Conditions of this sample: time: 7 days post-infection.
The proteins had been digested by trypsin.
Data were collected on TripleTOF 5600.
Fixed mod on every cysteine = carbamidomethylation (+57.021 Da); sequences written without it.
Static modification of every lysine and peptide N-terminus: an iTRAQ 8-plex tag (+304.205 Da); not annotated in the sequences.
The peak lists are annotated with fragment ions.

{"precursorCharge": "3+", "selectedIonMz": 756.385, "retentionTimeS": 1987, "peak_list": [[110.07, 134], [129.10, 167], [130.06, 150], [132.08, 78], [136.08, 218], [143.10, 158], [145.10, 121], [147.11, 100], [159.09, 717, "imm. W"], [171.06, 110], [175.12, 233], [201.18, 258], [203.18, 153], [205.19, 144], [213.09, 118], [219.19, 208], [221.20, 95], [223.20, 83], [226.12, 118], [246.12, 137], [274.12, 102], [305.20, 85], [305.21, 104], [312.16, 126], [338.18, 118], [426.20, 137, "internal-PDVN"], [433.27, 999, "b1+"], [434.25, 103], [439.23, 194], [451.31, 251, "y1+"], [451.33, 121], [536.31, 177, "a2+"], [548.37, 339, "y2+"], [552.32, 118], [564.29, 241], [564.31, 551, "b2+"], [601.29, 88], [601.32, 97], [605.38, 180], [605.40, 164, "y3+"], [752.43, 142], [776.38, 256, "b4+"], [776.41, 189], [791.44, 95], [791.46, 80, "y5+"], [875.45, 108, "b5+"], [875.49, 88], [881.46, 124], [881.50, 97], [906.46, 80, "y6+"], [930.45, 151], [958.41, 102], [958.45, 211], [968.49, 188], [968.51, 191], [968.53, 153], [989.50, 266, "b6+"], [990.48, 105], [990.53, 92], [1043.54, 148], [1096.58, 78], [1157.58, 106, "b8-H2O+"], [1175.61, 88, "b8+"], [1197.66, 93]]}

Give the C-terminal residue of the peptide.
Lysine (K)

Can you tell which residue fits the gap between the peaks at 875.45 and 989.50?
The spacing comes out at 114.05. That corresponds to asparagine (N), residue mass 114.04.

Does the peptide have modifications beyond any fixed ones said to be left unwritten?
No.

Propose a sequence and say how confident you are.
QMPDVNVSWDGEGPK (prob. 0.90)

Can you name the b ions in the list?
b1, b2, b4, b5, b6 and b8.

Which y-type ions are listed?
y1, y2, y3, y5 and y6.

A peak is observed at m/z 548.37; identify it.
Ion: y2+. m/z: 548.37. Corresponds to the last 2 residues (PK), charge 1+.